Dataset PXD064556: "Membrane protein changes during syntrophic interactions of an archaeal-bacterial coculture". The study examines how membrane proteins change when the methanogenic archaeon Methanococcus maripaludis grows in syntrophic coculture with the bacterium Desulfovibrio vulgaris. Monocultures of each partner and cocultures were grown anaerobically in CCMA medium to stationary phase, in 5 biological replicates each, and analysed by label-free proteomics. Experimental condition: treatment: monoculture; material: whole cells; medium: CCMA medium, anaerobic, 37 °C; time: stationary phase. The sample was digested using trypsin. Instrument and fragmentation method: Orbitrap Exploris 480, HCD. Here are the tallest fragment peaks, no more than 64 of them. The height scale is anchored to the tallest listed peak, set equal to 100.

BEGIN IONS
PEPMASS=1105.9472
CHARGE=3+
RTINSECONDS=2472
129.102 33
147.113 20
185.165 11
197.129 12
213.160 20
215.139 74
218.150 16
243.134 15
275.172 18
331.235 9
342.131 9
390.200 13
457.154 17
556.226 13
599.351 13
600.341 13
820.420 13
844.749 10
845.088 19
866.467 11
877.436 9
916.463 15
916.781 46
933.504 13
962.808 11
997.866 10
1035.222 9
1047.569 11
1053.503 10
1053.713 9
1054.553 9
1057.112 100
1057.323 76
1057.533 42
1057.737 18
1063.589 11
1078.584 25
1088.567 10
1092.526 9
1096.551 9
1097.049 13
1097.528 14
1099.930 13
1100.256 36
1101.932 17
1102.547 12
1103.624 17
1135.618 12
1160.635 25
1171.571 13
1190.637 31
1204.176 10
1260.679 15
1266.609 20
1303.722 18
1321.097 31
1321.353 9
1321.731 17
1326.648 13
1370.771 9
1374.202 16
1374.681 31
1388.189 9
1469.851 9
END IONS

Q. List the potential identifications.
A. VLIENNINHLPIVDENGKLSGIITSWDIAK - 0.99

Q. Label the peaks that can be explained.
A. y1 (147.113), y2 (218.150), y3 (331.235), y7 (820.420), y8 (933.504), y10 (1103.624), y11 (1190.637), y12 (1303.722), y16^2+ (866.467), y20^2+ (1078.584), y23^2+ (1260.679), y28^3+ (1035.222), b2 (213.160), b9 (1047.569), b10 (1160.635), b12 (1370.771), b13 (1469.851), b19^2+ (1063.589), b21^2+ (1135.618), y1-18 (129.102), a2 (185.165), precursor-18^3+ (1099.930), precursor-17^3+ (1100.256)